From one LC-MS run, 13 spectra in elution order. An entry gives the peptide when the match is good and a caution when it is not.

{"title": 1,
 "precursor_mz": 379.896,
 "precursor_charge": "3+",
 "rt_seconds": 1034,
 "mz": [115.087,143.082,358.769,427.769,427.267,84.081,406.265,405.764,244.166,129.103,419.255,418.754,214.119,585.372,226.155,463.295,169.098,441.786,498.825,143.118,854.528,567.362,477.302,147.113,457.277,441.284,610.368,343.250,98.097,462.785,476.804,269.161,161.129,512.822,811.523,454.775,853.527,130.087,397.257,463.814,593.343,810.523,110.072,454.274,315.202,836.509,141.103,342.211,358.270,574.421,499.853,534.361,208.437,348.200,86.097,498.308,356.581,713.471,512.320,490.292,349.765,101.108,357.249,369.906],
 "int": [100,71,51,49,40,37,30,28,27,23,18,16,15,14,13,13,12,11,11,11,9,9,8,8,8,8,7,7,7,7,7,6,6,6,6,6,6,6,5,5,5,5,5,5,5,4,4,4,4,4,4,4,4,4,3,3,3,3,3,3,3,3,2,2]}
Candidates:
1. AAAPAK[Carbamyl]KAAAPK: weak
2. AAAAPK[Carbamyl]KAAAPK: very weak
The order of two neighbouring residues is in doubt.
Labelled peaks (best match): 84.08 (imm(K-NH3)), 101.11 (imm(K)), 115.09 (a2), 129.10 (y1-H2O), 130.09 (y1-NH3), 143.08 (b2), 147.11 (y1), 214.12 (b3), 226.16 (y2-H2O), 244.17 (y2), 315.20 (y3), 342.21 (internal KAAA), 454.27 (y9-NH3 2+), 457.28 (y5), 462.79 (y9 2+), 498.31 (y10 2+), 585.37 (y6), 610.37 (internal PAK[Carbamyl]KAA)

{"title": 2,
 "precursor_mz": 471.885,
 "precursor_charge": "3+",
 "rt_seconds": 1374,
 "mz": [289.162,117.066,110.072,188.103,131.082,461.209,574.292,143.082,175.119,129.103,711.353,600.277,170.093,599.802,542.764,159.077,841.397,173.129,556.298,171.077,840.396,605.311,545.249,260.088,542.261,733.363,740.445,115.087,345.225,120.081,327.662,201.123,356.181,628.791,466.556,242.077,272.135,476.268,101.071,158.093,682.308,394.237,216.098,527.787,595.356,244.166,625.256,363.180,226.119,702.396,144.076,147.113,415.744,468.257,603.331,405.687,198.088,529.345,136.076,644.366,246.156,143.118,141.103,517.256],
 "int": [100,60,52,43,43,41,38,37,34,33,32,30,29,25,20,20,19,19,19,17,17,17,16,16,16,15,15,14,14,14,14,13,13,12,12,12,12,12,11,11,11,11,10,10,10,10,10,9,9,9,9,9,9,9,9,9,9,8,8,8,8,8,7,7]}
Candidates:
1. [Carbamidomethyl]-SADGSVEHLGDNR: weak
2. SAD[Carbamidomethyl]GSVEHLGDNR: very weak
The site of the modification is ambiguous.
Labelled peaks (best match): 110.07 (imm(H)), 117.07 (a1), 158.09 (y1-NH3), 175.12 (y1), 188.10 (a2), 198.09 (b2-H2O), 216.10 (b2), 242.08 (internal DGS-H2O), 260.09 (internal DGS), 272.14 (y2-NH3), 289.16 (y2), 356.18 (y6 2+), 461.21 (y4), 542.26 (y10 2+), 542.76 (y10 2+ 13C), 574.29 (y5), 711.35 (y6), 840.40 (y7)

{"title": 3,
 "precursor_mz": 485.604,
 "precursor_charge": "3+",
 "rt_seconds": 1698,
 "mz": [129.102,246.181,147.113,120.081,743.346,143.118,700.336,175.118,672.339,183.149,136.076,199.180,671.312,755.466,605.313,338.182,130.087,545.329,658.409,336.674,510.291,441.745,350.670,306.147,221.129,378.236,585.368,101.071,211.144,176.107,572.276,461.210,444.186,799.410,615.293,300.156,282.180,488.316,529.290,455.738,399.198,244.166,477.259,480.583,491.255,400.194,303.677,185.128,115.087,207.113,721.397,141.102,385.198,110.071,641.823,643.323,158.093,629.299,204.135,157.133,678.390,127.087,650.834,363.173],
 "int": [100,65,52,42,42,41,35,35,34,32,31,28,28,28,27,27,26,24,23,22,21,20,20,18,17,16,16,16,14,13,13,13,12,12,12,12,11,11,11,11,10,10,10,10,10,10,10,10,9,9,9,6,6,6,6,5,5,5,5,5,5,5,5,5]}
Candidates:
1. RD[Carbamidomethyl]DKGAPIALDVK: very weak
2. RDD[Carbamidomethyl]KGAPIALDVK: very weak
3. [Carbamidomethyl]-RDDKGAPIALDVK: very weak
The site of the modification is ambiguous.
Labelled peaks (best match): 129.10 (y1-H2O), 130.09 (y1-NH3), 147.11 (y1), 246.18 (y2), 282.18 (internal API), 300.16 (internal ALD), 306.15 (b5-H2O 2+), 350.67 (b6 2+), 378.24 (y7 2+), 399.20 (b7 2+), 444.19 (b3), 455.74 (b8 2+), 491.26 (b9 2+), 510.29 (internal PIALD), 545.33 (y5), 572.28 (b4), 605.31 (b11 2+), 629.30 (b5), 658.41 (y6), 672.34 (a6), 700.34 (b6), 755.47 (y7)

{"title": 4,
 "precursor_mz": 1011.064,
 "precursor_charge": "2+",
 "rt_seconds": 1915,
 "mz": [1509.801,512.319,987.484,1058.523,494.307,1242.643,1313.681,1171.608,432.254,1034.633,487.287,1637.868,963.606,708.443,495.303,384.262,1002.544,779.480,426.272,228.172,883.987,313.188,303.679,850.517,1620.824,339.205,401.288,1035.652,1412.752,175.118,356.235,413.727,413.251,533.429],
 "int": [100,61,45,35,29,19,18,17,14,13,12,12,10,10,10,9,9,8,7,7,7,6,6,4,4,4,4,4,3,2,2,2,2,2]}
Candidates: unassigned

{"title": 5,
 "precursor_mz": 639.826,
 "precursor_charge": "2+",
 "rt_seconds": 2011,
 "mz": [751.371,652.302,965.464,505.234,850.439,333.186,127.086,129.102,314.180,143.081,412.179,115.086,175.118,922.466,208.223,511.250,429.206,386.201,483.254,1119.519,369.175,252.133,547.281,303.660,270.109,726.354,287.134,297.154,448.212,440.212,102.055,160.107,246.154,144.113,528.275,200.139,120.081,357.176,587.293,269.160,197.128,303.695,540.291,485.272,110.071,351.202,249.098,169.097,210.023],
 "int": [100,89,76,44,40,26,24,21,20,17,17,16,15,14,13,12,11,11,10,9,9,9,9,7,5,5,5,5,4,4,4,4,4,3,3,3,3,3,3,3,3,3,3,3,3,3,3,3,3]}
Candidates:
1. AAK[Carbamyl]DVVFGDSAR: strong
2. [Carbamyl]-AAKDVVFGDSAR: very weak
The site of the modification is ambiguous.
Labelled peaks (best match): 115.09 (a2), 120.08 (imm(F)), 143.08 (b2), 175.12 (y1), 246.15 (y2), 287.13 (internal K[Carbamyl]D), 297.15 (b3-NH3), 314.18 (b3), 333.19 (y3), 386.20 (internal K[Carbamyl]DV), 412.18 (b4-NH3), 429.21 (b4), 448.21 (y4), 485.27 (internal K[Carbamyl]DVV), 505.23 (y5), 511.25 (b5-NH3), 528.28 (b5), 652.30 (y6), 751.37 (y7), 850.44 (y8), 965.46 (y9)

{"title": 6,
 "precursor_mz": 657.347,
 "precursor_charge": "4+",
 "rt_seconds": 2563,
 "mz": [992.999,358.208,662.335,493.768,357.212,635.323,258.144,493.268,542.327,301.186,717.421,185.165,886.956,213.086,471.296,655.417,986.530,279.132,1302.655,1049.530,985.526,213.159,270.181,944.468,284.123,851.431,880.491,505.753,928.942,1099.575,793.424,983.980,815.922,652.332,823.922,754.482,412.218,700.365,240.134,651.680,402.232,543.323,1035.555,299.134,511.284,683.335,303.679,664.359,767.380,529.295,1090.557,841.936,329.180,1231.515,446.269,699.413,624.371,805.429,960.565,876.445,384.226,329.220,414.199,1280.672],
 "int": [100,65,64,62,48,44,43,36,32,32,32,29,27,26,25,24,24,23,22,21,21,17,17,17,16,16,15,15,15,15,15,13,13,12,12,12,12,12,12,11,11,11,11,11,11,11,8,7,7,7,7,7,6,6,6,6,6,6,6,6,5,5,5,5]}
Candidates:
1. TASGIVIPDAAAEKPDQGEVLAIGPGK with a sodium ion in place of a proton (+21.982 Da); the site is not settled: strong
Labelled peaks: 185.17 (internal IV-CO), 213.09 (internal PD), 213.16 (internal IV), 240.13 (internal EK-H2O), 258.14 (internal EK), 270.18 (internal GIV), 284.12 (internal PDA), 299.13 (b4-H2O), 301.19 (y3), 329.18 (internal AEK), 357.21 (internal SGIV), 358.21 (y4), 412.22 (b5-H2O), 414.20 (internal QGEV), 471.30 (y5), 511.28 (b6-H2O), 529.30 (b6), 542.33 (y6), 624.37 (b7-H2O), 655.42 (y7), 662.34 (y20 3+), 754.48 (y8), 815.92 (y16 2+), 851.43 (y17 2+), 886.96 (y18 2+), 944.47 (y19 2+), 983.98 (y20-H2O 2+), 993.00 (y20 2+), 1049.53 (y21 2+), 1090.56 (y22-NH3 2+), 1302.66 (y13)

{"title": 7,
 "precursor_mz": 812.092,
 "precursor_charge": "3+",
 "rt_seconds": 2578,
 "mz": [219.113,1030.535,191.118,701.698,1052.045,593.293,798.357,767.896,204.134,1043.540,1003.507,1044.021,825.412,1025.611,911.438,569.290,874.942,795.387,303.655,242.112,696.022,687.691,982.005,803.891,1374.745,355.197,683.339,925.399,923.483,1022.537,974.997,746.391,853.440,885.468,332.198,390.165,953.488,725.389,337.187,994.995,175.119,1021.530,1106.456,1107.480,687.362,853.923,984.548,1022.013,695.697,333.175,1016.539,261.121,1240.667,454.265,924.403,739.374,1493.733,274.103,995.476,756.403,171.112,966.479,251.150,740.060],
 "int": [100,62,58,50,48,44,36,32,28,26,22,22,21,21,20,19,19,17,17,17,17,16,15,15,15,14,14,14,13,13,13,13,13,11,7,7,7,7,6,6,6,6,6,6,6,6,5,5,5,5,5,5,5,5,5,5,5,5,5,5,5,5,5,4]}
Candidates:
1. AFLPGSLVDTRPVK[Carbamyl]DTTPYEGK: moderate
Labelled peaks: 191.12 (a2), 204.13 (y2), 219.11 (b2), 242.11 (internal PGS), 261.12 (internal PY), 332.20 (b3), 333.18 (y3), 355.20 (internal LPGS), 390.17 (internal PYE), 454.27 (internal PGSLV), 569.29 (internal PGSLVD), 593.29 (y5), 701.70 (y19 3+), 767.90 (y13 2+), 795.39 (y7), 825.41 (y14 2+), 874.94 (y15 2+), 966.48 (y17-NH3 2+), 975.00 (y17 2+), 995.00 (y18-NH3 2+), 1003.51 (y18 2+), 1043.54 (y19-NH3 2+), 1052.05 (y19 2+)

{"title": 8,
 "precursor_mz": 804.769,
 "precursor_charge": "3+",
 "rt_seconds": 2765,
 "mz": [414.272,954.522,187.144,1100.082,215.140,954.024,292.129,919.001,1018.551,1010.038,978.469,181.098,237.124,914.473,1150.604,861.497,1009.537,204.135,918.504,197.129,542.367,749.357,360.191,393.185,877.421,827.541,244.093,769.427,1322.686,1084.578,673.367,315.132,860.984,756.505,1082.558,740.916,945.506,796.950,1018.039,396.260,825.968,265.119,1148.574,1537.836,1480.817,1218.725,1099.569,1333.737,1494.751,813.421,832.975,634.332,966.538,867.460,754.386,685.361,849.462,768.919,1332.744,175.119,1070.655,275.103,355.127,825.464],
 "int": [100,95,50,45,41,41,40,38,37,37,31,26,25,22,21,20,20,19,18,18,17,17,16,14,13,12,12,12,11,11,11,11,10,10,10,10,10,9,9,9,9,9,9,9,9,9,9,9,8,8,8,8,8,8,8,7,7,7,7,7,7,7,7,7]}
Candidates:
1. ITYQADALFD[Carbamidomethyl]FDKATLKPLGK: weak
2. ITYQAD[Carbamidomethyl]ALFDFDKATLKPLGK: very weak
3. ITYQADALFDFD[Carbamidomethyl]KATLKPLGK: very weak
The site of the modification is ambiguous.
Labelled peaks (best match): 187.14 (a2), 197.13 (b2-H2O), 204.14 (y2), 215.14 (b2), 315.13 (internal QAD), 360.19 (b3-H2O), 396.26 (y4-H2O), 414.27 (y4), 542.37 (y5), 756.51 (y7), 768.92 (y13 2+), 769.43 (y13 2+ 13C), 825.46 (y14 2+), 825.97 (y14 2+ 13C), 827.54 (y8), 860.98 (y15 2+), 918.50 (y16 2+), 919.00 (y16 2+ 13C), 945.51 (y17-NH3 2+), 954.02 (y17 2+), 1009.54 (y18-NH3 2+), 1010.04 (y18-NH3 2+ 13C), 1018.04 (y18 2+), 1070.66 (y10), 1099.57 (y19 2+)

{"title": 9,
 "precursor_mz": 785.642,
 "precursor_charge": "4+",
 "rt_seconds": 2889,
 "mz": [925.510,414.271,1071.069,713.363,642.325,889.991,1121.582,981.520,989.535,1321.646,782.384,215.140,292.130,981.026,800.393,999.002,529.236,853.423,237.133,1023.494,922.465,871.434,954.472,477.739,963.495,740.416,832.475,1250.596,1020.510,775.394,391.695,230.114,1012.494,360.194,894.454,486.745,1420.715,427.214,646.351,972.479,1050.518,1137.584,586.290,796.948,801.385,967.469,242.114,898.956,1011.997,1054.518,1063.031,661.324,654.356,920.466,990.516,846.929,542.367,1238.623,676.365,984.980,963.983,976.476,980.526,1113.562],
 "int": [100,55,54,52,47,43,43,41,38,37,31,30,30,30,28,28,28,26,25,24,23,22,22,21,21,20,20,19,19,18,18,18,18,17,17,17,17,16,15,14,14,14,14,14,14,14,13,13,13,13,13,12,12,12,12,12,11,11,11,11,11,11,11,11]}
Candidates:
1. HVYEIASATQAEFAKVAE[Carbamidomethyl]AQYEEQNKK: weak
2. HVYEIASATQAEFAK[Carbamidomethyl]VAEAQYEEQNKK: very weak
The site of the modification is ambiguous.
Labelled peaks (best match): 230.11 (internal ASA), 237.13 (b2), 391.70 (b7-H2O 2+), 427.21 (b8-H2O 2+), 477.74 (b9-H2O 2+), 486.75 (b9 2+), 529.24 (b4), 586.29 (b11 2+), 642.33 (b5), 646.35 (y5), 713.36 (b6), 775.39 (y6), 782.38 (b7-H2O), 800.39 (b7), 846.93 (y14 2+), 853.42 (b8-H2O), 871.43 (b8), 920.47 (y15 2+), 954.47 (b9-H2O), 972.48 (b9), 976.48 (y16-NH3 2+), 984.98 (y16 2+), 1012.00 (y17-NH3 2+), 1012.49 (y17-NH3 2+ 13C), 1020.51 (y17 2+)

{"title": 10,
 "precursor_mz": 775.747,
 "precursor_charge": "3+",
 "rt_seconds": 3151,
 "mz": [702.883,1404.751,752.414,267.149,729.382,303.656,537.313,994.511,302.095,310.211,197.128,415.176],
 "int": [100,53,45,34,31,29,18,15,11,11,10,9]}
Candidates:
1. FFDDALIVPVLTAH[Carbamidomethyl]PTEVQR: weak
Labelled peaks: 197.13 (internal VP), 267.15 (a2), 302.10 (internal DDA), 310.21 (internal IVP), 702.88 (y12 2+), 729.38 (y6), 752.41 (y13 2+), 994.51 (y8), 1404.75 (y12)

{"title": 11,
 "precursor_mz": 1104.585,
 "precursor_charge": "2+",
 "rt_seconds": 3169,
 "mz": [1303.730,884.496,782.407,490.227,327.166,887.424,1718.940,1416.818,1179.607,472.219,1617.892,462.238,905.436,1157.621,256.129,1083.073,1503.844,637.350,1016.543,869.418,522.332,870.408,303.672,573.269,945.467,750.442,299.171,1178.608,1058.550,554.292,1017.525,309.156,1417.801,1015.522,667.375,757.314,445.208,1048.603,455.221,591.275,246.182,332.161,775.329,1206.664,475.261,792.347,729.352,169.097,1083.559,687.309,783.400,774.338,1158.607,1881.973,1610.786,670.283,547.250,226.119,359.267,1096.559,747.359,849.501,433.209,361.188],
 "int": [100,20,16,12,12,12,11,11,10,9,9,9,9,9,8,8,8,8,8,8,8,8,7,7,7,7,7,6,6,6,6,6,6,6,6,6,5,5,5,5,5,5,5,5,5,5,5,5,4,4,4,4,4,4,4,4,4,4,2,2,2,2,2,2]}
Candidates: not identified

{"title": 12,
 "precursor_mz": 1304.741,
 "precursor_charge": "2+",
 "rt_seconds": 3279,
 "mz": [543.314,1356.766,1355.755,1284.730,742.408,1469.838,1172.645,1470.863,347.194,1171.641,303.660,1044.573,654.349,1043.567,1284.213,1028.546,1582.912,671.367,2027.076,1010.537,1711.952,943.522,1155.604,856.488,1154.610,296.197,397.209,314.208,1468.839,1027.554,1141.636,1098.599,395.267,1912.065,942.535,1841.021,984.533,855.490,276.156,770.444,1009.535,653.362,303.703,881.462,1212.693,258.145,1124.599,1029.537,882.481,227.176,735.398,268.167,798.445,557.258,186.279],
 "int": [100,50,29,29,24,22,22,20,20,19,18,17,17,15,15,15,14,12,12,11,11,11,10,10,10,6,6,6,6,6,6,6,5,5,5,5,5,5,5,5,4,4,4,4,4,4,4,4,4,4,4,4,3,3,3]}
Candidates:
1. LLSVK[Carbamyl]DAQELIALQASLTQPVAEK: strong
Labelled peaks: 227.18 (b2), 258.15 (y2-H2O), 268.17 (internal PVA), 276.16 (y2), 296.20 (b3-H2O), 314.21 (b3), 347.19 (y3), 395.27 (b4-H2O), 397.21 (internal PVAE), 543.31 (y5), 653.36 (y6-H2O), 654.35 (y6-NH3), 671.37 (y6), 770.44 (b7), 1009.54 (b9-H2O), 1027.55 (b9), 1043.57 (y10), 1044.57 (y10 13C), 1098.60 (y20 2+), 1154.61 (y11-NH3), 1155.60 (y11-NH3 13C), 1171.64 (y11), 1172.65 (y11 13C), 1284.73 (y12), 1355.76 (y13), 1468.84 (y14)

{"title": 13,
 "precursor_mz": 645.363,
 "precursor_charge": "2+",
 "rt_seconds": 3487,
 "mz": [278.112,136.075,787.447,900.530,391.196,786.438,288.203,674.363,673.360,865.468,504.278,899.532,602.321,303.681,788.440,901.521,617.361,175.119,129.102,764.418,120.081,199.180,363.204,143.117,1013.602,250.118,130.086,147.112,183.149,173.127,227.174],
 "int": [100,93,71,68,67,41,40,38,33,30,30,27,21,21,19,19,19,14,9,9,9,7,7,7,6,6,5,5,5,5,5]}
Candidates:
1. [Carbamidomethyl]-AYVIIAAQDIR: moderate
Labelled peaks: 136.08 (imm(Y)), 175.12 (y1), 199.18 (internal II-CO), 227.17 (internal II), 288.20 (y2), 363.20 (a3), 391.20 (b3), 504.28 (b4), 602.32 (y5), 617.36 (b5), 673.36 (y6), 786.44 (y7), 899.53 (y8)

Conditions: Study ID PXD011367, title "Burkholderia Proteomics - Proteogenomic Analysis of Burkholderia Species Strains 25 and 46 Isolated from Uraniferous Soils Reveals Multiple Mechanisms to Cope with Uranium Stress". Species: Burkholderia sp. H5.7(2011). The sample: strain: SRS-46; genome: SAMN08567954; material: cells; treatment: uranyl nitrate; dose: 1000 µM uranium; time: 1 day; medium: 4 M medium with 0.04% yeast extract. Cleavage enzyme: trypsin. The measurements were made on Q Exactive.